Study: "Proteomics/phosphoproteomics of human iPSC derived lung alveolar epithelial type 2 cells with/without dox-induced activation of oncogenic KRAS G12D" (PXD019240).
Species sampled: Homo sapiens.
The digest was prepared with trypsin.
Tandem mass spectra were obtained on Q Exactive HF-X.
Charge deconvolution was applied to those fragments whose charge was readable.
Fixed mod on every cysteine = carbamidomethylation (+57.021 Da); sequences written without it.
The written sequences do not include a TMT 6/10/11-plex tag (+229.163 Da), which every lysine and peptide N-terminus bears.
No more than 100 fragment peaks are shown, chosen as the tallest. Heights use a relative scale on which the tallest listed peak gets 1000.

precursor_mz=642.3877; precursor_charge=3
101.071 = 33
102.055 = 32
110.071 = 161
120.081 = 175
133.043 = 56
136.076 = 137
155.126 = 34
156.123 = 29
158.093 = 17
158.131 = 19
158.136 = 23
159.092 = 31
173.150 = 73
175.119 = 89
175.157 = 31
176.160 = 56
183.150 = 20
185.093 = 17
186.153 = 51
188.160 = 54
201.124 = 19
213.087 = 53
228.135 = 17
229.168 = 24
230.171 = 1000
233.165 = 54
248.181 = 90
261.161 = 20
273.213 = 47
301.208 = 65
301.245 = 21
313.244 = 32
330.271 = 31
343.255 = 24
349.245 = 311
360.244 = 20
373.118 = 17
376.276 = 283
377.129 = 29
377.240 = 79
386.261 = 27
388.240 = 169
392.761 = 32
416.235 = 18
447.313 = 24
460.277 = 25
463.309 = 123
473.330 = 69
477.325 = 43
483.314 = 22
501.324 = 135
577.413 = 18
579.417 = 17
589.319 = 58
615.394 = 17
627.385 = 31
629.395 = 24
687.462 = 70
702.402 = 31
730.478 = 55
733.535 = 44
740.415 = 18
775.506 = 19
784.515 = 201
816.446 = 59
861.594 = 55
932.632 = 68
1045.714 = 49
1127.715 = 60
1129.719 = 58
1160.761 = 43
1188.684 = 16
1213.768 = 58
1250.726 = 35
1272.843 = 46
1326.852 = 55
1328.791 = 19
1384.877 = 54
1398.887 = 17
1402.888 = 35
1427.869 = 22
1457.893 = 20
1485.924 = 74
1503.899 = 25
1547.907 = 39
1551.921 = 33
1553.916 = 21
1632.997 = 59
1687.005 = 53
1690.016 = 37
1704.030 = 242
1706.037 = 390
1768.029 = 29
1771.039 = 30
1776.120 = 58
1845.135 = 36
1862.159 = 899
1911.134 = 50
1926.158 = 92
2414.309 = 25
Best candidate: FM[Oxidation]ELNLAQKK [very strong, 99%]
Mods: oxidation on M2; Chemical formula: C79[13C]12H152N17[15N]3O22S; Monoisotopic mass: 1924.1424 Da; Cleavages seen: 7 of 9; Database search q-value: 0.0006; Protein: Prefoldin subunit 3 (VBP1, P61758); Organism: Homo sapiens; Measured neutral mass: 1924.141 Da; Order not fixed by the main ion series: M2-E3, L4-N5
Peak identities:
* 101.071 = immonium Q
* 102.055 = immonium E
* 120.081 = immonium F
* 230.171 = tag ion
* 349.245 = a1
* 376.276 = y1
* 377.240 = b1
* 460.277 = b2-CH4SO
* 589.319 = b3-CH4SO
* 702.402 = b4-CH4SO
* 733.535 = y2
* 816.446 = b5-CH4SO
* 861.594 = y3
* 932.632 = y4
* 1045.714 = y5
* 1272.843 = y7